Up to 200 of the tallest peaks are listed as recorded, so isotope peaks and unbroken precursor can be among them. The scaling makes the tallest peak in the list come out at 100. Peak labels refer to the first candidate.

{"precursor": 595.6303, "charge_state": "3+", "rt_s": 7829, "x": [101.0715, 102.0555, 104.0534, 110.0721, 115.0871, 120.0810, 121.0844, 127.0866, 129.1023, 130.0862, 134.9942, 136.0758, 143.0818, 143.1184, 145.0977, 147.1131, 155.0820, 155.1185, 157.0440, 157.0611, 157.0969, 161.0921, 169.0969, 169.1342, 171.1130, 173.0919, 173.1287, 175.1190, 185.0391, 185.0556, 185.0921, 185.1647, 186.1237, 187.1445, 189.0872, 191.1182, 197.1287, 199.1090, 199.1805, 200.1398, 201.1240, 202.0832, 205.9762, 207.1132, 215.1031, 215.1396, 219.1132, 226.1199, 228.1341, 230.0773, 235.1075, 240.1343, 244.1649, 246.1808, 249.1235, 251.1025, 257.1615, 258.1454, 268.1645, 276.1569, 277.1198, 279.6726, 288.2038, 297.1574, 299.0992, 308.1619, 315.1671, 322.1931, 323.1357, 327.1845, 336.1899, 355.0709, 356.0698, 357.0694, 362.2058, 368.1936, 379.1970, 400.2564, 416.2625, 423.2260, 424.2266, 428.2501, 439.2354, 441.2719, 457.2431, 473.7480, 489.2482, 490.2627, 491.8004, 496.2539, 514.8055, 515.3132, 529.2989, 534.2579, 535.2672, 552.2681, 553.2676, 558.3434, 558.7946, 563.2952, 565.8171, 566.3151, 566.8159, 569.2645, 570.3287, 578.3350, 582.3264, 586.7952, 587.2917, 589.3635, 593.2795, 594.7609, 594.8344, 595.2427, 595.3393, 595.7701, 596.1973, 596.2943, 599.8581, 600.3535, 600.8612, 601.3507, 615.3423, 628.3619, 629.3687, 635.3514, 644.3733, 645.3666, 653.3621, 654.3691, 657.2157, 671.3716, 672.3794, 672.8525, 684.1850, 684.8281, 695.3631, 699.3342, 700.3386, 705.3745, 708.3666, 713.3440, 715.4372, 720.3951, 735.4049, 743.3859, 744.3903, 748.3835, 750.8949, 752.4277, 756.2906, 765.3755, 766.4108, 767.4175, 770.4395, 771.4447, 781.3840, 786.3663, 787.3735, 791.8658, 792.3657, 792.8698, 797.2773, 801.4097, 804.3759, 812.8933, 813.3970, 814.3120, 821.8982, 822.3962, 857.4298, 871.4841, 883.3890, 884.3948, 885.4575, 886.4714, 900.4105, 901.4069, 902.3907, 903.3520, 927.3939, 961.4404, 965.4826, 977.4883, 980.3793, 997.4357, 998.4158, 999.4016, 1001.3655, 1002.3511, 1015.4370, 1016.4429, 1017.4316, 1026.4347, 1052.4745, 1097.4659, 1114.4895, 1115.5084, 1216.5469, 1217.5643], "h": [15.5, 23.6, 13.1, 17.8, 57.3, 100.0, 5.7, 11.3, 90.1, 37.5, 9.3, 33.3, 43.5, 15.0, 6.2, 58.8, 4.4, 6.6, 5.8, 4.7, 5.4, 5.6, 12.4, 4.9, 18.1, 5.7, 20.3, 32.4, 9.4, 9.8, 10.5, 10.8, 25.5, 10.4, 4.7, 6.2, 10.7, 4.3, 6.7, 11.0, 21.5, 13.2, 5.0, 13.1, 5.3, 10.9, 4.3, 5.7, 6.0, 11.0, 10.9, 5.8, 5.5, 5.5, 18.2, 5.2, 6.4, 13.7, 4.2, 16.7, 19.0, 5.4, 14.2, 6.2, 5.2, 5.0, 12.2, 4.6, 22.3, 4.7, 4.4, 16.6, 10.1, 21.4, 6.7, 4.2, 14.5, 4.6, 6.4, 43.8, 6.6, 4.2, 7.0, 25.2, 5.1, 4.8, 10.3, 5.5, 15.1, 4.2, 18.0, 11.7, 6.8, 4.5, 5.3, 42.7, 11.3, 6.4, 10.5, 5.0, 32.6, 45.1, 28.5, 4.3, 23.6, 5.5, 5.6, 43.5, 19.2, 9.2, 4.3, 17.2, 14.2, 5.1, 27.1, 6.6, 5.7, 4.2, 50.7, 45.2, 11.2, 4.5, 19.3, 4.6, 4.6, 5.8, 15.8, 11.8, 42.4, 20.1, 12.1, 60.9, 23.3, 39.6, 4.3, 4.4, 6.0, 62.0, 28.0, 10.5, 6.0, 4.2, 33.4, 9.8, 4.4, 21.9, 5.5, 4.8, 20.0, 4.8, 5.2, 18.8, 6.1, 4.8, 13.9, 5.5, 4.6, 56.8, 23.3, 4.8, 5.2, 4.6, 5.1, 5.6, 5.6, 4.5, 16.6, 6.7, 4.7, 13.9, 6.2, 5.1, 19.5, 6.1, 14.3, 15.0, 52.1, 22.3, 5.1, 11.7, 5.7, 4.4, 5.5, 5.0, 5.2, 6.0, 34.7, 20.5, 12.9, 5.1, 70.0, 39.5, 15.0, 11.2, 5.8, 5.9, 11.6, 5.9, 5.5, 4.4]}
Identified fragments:
147.11	y1 +K
276.16	y2 +E
423.23	y3 +F
552.27	y4 +E
699.33	y5 +F
786.37	y6 +S
900.41	y7 +N
1015.44	y8 +D
1114.49	y9 +V
821.90	y14^2
857.43	y15^2 +A
143.08	b2 +AA
457.24	b5 +GKE
570.33	b6 +L
671.37	b7 +T
336.19	b7^2
770.44	b8 +V
885.46	b9 +D
129.10	y1-H2O
130.09	y1-NH3
258.15	y2-H2O
534.26	y4-H2O
883.39	y7-NH3
997.44	y8-H2O
998.42	y8-NH3
1097.47	y9-NH3
812.89	y14-H2O^2
813.40	y14-NH3^2
439.24	b5-H2O
653.36	b7-H2O
327.18	b7-H2O^2
752.43	b8-H2O
535.27	b11-NH3^2
115.09	a2
173.13	internal TV-CO
186.12	internal GK
187.14	internal LT-CO
197.13	internal LT-H2O
201.12	internal TV
202.08	internal NS
207.11	internal SF-CO
215.10	internal VD
215.14	internal LT
230.08	internal DN
235.11	internal SF
249.12	internal FE-CO
257.16	internal AGK
277.12	internal FE
297.16	internal GKE-H2O
315.17	internal GKE
428.25	internal GKEL
102.06	imm(E)
120.08	imm(F)
121.08	imm(F) iso1
424.23	y3 iso1
553.27	y4 iso1
654.37	b7-H2O iso1
672.38	b7 iso1
700.34	y5 iso1
771.44	b8 iso1
787.37	y6 iso1
884.39	y7-NH3 iso1
901.41	y7 iso1
1016.44	y8 iso1
Best hit: AAGKELTVDNSFEFEK
Confidence in the match: 99%
Molecular formula: C79H121N19O28 | Mass error: +3.5 ppm | Share of listed intensity explained: 50% | Bonds covered: 13 of 15 | From protein: Probable ribosome biogenesis protein RLP24 (RSL24D1, Q9UHA3) | Position in protein: 58-73 | Species: Homo sapiens | Observed mass: 1783.869 Da | Residues whose order the peaks leave open: G3-E5

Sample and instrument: Organism: Homo sapiens. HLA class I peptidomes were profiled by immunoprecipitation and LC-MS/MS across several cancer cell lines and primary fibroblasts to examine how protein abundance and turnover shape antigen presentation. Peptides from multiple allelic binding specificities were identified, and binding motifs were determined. Experimental condition: strain: HCC1143; material: cells; extract: HLA class I bound peptides (immunoprecipitation); method: Q Exactive. Fragmentation used: HCD.